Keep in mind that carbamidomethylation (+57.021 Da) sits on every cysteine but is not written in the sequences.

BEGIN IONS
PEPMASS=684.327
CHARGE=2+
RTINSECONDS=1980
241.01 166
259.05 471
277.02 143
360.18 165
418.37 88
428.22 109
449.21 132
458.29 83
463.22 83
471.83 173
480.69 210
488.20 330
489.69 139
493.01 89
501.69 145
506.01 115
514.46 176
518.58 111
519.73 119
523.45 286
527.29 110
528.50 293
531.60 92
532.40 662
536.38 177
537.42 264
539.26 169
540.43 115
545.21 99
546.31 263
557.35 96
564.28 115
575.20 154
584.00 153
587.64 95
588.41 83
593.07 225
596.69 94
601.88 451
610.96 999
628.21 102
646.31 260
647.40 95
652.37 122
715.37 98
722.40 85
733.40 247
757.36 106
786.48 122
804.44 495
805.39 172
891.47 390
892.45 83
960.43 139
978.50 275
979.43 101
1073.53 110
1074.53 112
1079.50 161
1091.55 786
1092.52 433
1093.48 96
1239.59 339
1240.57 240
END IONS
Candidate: KCAKSASASSIEE
Certainty: confident
Mods: only the fixed ones
Theoretical neutral mass: 1366.6398 Da
Intensity explained: 53%
Cleavages seen: 12 of 12
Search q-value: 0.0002
Measured neutral mass: 1366.639 Da
Residues whose order the peaks leave open: none
Peak identities:
  277.02 y2
  360.18 b3
  488.20 b4
  546.31 y5-H2O or b11^2+
  557.35 b5-H2O
  564.28 y5
  575.20 b5
  610.96 b12^2+
  646.31 b6
  647.40 b6 iso1
  715.37 b7-H2O
  722.40 y7
  733.40 b7
  786.48 b8-H2O
  804.44 b8
  805.39 b8 iso1
  891.47 b9
  892.45 b9 iso1
  960.43 b10-H2O
  978.50 b10
  979.43 b10 iso1
  1073.53 b11-H2O
  1074.53 b11-NH3
  1079.50 y11
  1091.55 b11
  1092.52 b11 iso1
  1239.59 y12
  1240.57 y12 iso1

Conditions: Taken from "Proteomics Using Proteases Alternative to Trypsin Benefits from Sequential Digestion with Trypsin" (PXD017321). Organism of origin: Schizosaccharomyces pombe OY26. The sample: strain: oy26; material: whole cell lysate; extract: in-gel digest with GluC. Proteins were proteolysed with Glu-C. MS/MS on LTQ Orbitrap Elite, fragmentation by CID. Fragment tolerance: 0.5 m/z.